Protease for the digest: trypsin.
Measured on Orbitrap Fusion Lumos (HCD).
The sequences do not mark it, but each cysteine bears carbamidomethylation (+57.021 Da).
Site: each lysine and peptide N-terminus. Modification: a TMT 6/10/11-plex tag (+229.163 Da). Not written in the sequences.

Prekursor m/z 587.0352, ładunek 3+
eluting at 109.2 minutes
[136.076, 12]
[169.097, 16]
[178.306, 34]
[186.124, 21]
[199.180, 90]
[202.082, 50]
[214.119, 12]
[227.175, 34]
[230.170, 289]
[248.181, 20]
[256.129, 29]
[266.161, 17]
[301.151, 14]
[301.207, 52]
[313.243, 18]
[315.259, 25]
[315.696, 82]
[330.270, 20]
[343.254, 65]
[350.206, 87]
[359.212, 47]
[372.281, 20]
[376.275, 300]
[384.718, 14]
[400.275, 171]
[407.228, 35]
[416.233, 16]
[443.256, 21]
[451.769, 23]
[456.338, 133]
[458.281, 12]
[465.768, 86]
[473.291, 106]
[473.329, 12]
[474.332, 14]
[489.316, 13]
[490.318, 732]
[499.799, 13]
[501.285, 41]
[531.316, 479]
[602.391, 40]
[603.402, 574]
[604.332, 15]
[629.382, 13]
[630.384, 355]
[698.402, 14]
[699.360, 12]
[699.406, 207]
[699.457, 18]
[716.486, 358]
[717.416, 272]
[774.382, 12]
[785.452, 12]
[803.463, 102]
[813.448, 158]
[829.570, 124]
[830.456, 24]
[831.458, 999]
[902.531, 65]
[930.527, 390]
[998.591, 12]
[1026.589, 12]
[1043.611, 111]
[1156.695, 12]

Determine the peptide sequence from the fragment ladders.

The precursor sits at m/z 587.0352 with charge 3+, so the neutral mass is 1758.084 Da.

y ions read from the C-terminal end; the starting point is water plus a proton (19.018):
y1 376.275: +357.257 = K(+229.16)
y2 490.318: +114.043 = N
y3 603.402: +113.084 = L/I
y4 716.486: +113.084 = L/I
y5 829.570: +113.084 = L/I
Intact peptide (MH+) less the final y ion: 929.52 = an unresolved gap

b ions: N-terminus first, starting mass one proton (1.007):
b1 301.207: +300.200 = A with the terminal +229.16
b2 400.275: +99.068 = V
b3 531.316: +131.041 = M
b4 630.384: +99.068 = V
b5 717.416: +87.032 = S
b6 831.458: +114.042 = N
b7 930.527: +99.069 = V
b8 1043.611: +113.084 = L/I
b9 1156.695: +113.084 = L/I
End of the b ladder to MH+ - H2O: 584.39 = an unresolved gap

Sequence matched: AVMVSNVLLINK (theoretical mass 1758.084 Da). The steps do not tell L from I, so the letters chosen there are not shown by the ladders.

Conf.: firm, 99%
Fragment assignments: NV-28 internal (186.124) | LL-28 internal (199.180) | SN internal (202.082) | NV internal (214.119) | LL internal (227.175) | tag ion (230.170) | VSN internal (301.151) | b1 (301.207) | a2 (372.281) | y1 (376.275) | b2 (400.275) | y2-17 (473.291) | y2 (490.318) | b3 (531.316) | a4 (602.391) | y3 (603.402) | b4 (630.384) | b5-18 (699.406) | y4-17 (699.457) | y4 (716.486) | b5 (717.416) | a6 (803.463) | b6-18 (813.448) | y5 (829.570) | b6 (831.458) | a7 (902.531) | b7 (930.527) | b8-17 (1026.589) | b8 (1043.611) | b9 (1156.695)